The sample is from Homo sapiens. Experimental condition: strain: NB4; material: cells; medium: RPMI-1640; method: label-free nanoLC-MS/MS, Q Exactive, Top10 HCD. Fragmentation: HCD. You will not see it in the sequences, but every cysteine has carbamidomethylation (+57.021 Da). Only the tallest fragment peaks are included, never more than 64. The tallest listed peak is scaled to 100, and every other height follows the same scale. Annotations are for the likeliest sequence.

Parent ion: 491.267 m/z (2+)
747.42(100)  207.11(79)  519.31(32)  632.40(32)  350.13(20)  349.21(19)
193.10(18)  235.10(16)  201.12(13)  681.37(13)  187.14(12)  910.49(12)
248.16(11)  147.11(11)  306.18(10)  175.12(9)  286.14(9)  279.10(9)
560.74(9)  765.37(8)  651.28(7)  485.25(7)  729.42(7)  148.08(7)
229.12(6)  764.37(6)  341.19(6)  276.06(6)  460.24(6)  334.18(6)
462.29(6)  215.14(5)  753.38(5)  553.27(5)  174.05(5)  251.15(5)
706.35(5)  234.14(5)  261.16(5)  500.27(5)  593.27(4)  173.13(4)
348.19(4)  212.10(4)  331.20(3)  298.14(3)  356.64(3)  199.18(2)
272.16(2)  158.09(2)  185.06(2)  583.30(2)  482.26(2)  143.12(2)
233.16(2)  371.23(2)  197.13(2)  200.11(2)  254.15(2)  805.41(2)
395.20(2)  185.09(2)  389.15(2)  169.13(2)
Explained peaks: y1 +K at 147.11 | y2 +T at 248.16 | y3 +T at 349.21 | y4 +L at 462.29 | y5 +G at 519.31 | y6 +L at 632.40 | y7 +D at 747.42 | y8 +Y at 910.49 | b2 +AY at 235.10 | b3 +D at 350.13 | y3-H2O at 331.20 | y7-H2O at 729.42 | a2 at 207.11 | precursor-H2O^2 at 482.26 | internal-LT-CO at 187.14 | internal-LT-H2O at 197.13 | internal-DL-CO at 201.12 | internal-LT at 215.14 | internal-DL at 229.12 | internal-GLT-H2O at 254.15 | internal-GLT at 272.16 | internal-YD at 279.10 | internal-DLG at 286.14
First choice: AYDLGLTTK
Confidence in the match: 0.99
PTMs: none | Formula: C44H72N10O15 | Backbone bonds with an ion: 8 of 8 | Organism: Homo sapiens | Neutral mass: 980.519 Da | Order taken from the database: none